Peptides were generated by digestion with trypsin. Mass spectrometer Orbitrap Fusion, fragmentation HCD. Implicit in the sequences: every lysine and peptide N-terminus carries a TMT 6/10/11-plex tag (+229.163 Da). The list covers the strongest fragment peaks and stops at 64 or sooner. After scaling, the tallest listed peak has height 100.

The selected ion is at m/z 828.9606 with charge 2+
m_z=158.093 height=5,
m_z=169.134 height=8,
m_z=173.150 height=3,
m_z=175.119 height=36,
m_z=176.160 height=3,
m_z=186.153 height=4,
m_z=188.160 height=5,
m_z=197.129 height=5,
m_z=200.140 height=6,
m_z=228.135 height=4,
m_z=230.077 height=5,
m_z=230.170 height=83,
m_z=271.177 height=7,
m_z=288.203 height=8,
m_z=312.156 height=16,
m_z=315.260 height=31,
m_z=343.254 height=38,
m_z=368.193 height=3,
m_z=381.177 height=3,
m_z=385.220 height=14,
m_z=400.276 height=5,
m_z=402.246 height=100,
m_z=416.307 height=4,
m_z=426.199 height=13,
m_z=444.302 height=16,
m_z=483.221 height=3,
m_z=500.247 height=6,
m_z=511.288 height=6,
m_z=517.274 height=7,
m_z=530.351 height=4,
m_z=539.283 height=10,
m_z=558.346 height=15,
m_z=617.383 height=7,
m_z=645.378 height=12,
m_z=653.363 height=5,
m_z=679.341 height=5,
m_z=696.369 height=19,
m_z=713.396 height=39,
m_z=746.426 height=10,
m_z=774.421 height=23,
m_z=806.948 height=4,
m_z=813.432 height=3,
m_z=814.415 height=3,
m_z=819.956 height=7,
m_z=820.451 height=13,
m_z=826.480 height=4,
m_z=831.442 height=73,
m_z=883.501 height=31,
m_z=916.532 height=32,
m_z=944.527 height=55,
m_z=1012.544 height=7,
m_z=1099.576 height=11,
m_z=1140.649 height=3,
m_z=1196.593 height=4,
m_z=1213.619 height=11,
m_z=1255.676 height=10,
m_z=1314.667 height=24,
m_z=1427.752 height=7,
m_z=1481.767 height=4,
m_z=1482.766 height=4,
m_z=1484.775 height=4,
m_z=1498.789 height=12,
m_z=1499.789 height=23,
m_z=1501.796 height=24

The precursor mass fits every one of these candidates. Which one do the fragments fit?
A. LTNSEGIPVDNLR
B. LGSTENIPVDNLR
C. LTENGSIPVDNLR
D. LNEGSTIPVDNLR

Answer A: LTNSEGIPVDNLR. Matches (b and y ions) = 20 for A, 13 for B, 14 for C and 12 for D.

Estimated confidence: 0.99
Marked peaks:
  158.093 y1-NH3
  169.134 internal PV-CO
  175.119 y1
  197.129 internal PV
  200.140 internal NL-CO
  228.135 internal NL
  230.077 internal DN
  230.170 cleaved tag
  271.177 y2-NH3
  288.203 y2
  312.156 internal PVD
  315.260 a1
  343.254 b1
  385.220 y3-NH3
  402.246 y3
  416.307 a2
  426.199 internal PVDN
  444.302 b2
  500.247 y4-NH3
  517.274 y4
  530.351 a3
  539.283 internal PVDNL
  558.346 b3
  617.383 a4
  645.378 b4
  696.369 y6-NH3
  713.396 y6
  746.426 a5
  774.421 b5
  813.432 b6-H2O
  814.415 b6-NH3
  819.956 prec-H2O++
  820.451 prec-NH3++
  826.480 y7
  831.442 b6
  883.501 y8
  916.532 a7
  944.527 b7
  1012.544 y9
  1099.576 y10
  1140.649 b9
  1196.593 y11-NH3
  1213.619 y11
  1255.676 b10
  1314.667 y12